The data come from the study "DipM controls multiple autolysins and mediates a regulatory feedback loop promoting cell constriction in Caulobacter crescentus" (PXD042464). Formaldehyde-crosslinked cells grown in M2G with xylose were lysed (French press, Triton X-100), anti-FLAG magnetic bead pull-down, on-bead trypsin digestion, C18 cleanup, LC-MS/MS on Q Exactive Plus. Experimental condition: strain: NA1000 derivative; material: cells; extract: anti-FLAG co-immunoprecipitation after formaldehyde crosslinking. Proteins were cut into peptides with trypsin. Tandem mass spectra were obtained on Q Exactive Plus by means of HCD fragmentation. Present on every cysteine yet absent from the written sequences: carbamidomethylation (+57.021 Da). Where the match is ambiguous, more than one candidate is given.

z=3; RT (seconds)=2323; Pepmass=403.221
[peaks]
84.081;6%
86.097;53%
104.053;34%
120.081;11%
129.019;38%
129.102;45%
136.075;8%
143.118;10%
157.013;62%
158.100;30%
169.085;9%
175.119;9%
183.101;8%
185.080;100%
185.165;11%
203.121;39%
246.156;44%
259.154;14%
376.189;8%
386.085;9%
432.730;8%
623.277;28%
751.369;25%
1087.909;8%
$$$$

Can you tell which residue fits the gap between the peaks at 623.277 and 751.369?
Gap 128.092: lysine (K), residue mass 128.095.

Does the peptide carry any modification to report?
No.

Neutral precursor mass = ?
The value is 1206.641 Da, the product of (m/z − 1.00728) and 3.

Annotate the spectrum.
175.119: y1 +R | 246.156: y2 +A | 623.277: y5 +DFD | 751.369: y6 +K | 376.189: y6(2+) | 432.730: y7(2+) +L | 203.121: a2 | 84.081: Imm-K-NH3 | 86.097: Imm-L/I | 104.053: Imm-M | 120.081: Imm-F

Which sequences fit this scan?
* MVLLKDFDAR, 0.99

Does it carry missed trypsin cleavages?
The peptide has 1, after K5.

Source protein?
Pyridoxine/pyridoxamine 5'-phosphate oxidase (pdxH, B8H292), residues 72 to 81.

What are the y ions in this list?
y1, y2, y5, y6 and y7.

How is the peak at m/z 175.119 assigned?
The peak at m/z 175.119 belongs to y1, i.e. the last residue (R), charge 1+.